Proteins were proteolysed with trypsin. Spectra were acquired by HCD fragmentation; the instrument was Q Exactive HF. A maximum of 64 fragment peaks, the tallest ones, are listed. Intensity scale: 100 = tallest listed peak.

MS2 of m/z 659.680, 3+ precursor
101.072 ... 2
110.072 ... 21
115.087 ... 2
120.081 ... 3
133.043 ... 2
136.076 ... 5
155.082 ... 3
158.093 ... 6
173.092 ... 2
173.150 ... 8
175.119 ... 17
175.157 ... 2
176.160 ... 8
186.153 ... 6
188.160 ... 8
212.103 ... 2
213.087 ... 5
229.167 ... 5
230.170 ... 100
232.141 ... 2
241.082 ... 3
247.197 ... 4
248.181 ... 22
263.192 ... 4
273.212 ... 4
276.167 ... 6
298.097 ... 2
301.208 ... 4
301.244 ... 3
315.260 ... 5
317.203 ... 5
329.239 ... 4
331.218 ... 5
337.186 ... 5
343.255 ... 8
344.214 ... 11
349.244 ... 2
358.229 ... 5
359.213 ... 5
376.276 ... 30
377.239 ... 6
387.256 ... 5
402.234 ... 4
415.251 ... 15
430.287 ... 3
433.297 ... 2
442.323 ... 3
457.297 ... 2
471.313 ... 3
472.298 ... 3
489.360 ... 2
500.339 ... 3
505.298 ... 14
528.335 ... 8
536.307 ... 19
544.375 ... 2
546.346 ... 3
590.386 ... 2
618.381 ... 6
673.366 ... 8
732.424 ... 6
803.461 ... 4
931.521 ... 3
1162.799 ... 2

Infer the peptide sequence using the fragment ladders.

In neutral form, the 3+ precursor at m/z 659.680 has a mass of 1976.018 Da.

We read the y series from the C-terminus, starting from water plus a proton (19.018):
y1 376.276: +357.258 = K(+229.16)
y2 536.307: +160.031 = C(+57.02)
y3 673.366: +137.059 = H
From the end of the y ladder to the whole peptide (MH+): 1303.66 = an unresolved gap

Series: b; read from: N-terminus; start: a proton (1.007):
b1 377.239: +376.232 = F with the terminal +229.16
b2 505.298: +128.059 = Q
b3 618.381: +113.083 = L/I
b4 732.424: +114.043 = N
b5 803.461: +71.037 = A
b6 931.521: +128.060 = Q

The complement of y 673.366 lies 373.15 from b 931.521: an unresolved gap

That gives (+229.16)-FQLNAQ{373.15}HC(+57.02)K(+229.16); these steps do not settle the rest. L is written for L/I.

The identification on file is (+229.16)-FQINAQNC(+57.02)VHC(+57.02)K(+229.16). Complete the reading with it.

NC(+57.02)V accounts for the 373.15 gap (calc. 373.142).
Whole peptide: calculated 1976.013 Da, measured 1976.018.

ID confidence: 0.99
Peak annotations:
376.28 y(1)
536.31 y(2)
673.37 y(3)
337.19 y(3)²⁺
377.24 b(1)
505.30 b(2)
618.38 b(3)
732.42 b(4)
803.46 b(5)
931.52 b(6)
349.24 a(1)
590.39 a(3)
101.07 imm Q
110.07 imm H
120.08 imm F
133.04 imm C(cam)
230.17 intact tag